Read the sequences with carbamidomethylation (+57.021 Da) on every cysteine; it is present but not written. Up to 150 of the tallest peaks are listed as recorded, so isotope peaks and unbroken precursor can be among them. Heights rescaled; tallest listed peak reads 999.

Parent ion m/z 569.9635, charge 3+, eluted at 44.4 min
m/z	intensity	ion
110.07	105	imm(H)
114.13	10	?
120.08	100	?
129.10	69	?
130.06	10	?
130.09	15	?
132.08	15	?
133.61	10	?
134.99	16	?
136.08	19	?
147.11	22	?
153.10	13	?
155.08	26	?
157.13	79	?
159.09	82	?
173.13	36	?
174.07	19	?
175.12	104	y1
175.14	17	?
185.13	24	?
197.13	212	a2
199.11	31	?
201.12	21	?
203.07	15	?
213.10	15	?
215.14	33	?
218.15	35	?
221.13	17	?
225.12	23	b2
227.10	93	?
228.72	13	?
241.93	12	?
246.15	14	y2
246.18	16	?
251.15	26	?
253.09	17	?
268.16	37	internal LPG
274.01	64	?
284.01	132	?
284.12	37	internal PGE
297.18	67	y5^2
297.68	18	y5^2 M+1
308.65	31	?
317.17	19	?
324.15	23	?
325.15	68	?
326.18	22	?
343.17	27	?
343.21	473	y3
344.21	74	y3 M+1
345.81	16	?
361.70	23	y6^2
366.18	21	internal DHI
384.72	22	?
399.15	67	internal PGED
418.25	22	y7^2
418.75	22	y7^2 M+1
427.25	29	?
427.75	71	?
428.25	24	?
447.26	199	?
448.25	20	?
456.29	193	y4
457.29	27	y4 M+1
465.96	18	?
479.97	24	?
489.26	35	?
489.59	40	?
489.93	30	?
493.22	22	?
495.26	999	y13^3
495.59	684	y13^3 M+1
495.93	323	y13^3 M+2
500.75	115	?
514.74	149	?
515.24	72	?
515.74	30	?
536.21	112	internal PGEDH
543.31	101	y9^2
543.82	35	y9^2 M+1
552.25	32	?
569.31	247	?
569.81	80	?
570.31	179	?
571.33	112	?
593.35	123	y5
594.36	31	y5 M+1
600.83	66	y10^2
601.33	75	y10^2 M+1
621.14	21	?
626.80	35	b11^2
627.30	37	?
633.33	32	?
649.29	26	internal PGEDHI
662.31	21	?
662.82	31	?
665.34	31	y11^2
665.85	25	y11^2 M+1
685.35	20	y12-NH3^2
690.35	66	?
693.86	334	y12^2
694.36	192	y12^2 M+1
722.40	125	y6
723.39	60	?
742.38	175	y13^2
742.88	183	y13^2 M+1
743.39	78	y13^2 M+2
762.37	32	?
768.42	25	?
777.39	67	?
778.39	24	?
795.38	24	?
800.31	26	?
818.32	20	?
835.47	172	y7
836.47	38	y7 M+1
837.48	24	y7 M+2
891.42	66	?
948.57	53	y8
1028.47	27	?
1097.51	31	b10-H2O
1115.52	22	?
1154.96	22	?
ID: [Gln->pyro-Glu]-QLPGEDHILEHLPAR
Reliability: high, 99%
Molecular formula: C76H118N22O23
Calculated monoisotopic mass: 1706.8740 Da
Precursor mass error: -3.1 ppm
Explained intensity: 62%
Organism: Homo sapiens
Order not fixed by the main ion series: Q1-L2

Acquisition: Sample species: Homo sapiens. Ions fragmented via HCD.